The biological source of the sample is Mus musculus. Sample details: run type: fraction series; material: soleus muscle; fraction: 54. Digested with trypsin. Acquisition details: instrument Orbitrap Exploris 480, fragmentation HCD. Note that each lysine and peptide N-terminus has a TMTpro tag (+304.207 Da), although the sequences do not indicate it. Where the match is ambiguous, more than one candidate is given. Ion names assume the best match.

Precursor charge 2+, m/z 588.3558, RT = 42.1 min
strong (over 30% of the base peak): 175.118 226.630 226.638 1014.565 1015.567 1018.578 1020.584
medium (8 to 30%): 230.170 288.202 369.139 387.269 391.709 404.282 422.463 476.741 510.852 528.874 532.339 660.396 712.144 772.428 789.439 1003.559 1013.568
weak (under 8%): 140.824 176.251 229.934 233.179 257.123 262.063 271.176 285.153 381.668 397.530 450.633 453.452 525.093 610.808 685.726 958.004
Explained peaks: 175.118: y1 +R, 288.202: y2 +L, 387.269: y3 +V, 772.428: y6 +QQE, 404.282: b1 +V, 532.339: b2 +Q, 660.396: b3 +Q, 789.439: b4 +E, 271.176: y2-NH3
Assignment: VQQEVLR
Confidence: high
Mods: only the fixed ones
Theoretical neutral mass: 1174.6995 Da
Precursor error: -2.1 ppm
Explained intensity: 22%
Bonds covered: 6 of 6
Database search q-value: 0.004
Protein match: Pericentrin (Pcnt, P48725)
Position in protein: 2271-2277
Organism: Mus musculus
Precursor neutral mass: 1174.697 Da
Residues whose order the peaks leave open: none